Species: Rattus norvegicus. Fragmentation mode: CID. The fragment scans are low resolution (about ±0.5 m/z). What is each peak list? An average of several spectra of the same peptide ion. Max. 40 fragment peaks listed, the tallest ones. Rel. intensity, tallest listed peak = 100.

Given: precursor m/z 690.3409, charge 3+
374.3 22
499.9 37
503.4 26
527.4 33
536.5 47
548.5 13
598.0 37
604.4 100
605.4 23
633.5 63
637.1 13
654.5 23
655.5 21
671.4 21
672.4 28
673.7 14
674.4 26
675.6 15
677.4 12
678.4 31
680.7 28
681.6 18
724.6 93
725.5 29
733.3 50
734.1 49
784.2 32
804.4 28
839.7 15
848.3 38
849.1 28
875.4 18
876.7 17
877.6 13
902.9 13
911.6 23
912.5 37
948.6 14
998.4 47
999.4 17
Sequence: SC[Carbamidomethyl]EERPPAAPVATVTEGAAR (99%)
Modified residues: carbamidomethylation on C2
Elemental formula: C85H141N27O31S
Explained intensity: 63%
Order taken from the database: S1-C2, E3-A9, T13-V14, G17-A18, A19-R20
Ions assigned:
374.3	y4
503.4	y5
604.4	y6
804.4	y8
875.4	y9
536.5	y11^2+
911.6	y18^2+
998.4	b9
499.9	b9^2+
548.5	b10^2+
598.0	b11^2+
633.5	b12^2+
733.3	b14^2+
784.2	b15^2+
848.3	b16^2+
912.5	b18^2+
724.6	b14-H2O^2+
839.7	b16-H2O^2+
605.4	y6 13C
999.4	b9 13C